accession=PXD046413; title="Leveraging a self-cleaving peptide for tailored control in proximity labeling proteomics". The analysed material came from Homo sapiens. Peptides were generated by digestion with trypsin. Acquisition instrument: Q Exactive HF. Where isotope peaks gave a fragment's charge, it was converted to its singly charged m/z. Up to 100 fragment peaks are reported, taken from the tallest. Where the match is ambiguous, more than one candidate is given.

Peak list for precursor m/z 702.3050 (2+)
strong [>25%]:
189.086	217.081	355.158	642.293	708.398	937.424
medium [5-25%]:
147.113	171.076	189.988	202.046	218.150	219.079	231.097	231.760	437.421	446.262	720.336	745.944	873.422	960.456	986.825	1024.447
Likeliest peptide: SEYSSGM(ox)EADIAK
Confidence in the match: very strong
Monoisotopic mass: 1402.5922 Da
Matched intensity: 42%
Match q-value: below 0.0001
Residues the ladder does not order: S1-E2, S5-A9, D10-I11
Peak annotations:
y1	147.11
a2	189.09
b2	217.08
y2	218.15
y4	446.26
y9	937.42
y10-CH4SO	960.46
y10	1024.45